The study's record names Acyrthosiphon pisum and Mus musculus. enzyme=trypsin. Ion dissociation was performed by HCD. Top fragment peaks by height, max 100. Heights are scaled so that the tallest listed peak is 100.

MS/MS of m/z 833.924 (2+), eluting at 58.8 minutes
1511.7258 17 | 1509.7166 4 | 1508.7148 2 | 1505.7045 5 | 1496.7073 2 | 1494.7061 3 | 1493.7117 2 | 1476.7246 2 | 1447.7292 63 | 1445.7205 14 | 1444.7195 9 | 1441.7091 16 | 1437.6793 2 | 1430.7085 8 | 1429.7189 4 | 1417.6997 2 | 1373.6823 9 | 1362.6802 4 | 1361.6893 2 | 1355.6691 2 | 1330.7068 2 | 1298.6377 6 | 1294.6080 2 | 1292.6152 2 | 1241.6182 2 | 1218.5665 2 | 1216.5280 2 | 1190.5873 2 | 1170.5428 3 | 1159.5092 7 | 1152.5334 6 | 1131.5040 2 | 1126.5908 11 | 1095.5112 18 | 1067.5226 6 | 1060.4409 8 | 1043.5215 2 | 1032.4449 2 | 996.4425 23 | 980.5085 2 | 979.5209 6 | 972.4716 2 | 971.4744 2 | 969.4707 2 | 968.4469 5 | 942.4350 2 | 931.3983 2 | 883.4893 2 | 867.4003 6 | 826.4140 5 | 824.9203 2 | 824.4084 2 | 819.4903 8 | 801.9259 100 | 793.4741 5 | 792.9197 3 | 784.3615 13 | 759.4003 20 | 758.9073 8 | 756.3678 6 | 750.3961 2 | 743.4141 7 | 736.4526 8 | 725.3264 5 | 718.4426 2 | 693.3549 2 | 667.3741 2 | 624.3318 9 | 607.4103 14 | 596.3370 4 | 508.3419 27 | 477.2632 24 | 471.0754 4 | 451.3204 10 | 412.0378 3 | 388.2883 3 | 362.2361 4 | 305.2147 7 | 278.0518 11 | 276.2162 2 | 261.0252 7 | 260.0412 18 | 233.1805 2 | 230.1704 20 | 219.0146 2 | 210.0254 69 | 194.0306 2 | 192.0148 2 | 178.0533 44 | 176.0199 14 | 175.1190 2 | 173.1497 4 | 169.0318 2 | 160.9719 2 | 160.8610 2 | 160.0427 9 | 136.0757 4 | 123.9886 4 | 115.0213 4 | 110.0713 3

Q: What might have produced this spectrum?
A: (+304.21)-GDFC(+57.02)M(+15.99)EVGK(+304.21) [almost certain]

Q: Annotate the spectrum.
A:
451.3204  y1
508.3419  y2
607.4103  y3
736.4526  y4
883.4893  y5
1043.5215  y6
1190.5873  y7
362.2361  b1
477.2632  b2
624.3318  b3
784.3615  b4
931.3983  b5
1060.4409  b6
1159.5092  b7
1216.5280  b8
718.4426  y4-18
819.4903  y5-64
979.5209  y6-64
1126.5908  y7-64
1241.6182  y8-64
867.4003  b5-64
996.4425  b6-64
1095.5112  b7-64
1152.5334  b8-64
596.3370  a3
756.3678  a4
1032.4449  a6
801.9259  p-64^2
824.9203  p-18^2
305.2147  cleaved tag

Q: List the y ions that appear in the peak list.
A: y1, y2, y3, y4, y5, y6 and y7.

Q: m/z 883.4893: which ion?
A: The annotation at m/z 883.4893 is y5, which stands for the last 5 residues (MEVGK), charge 1+.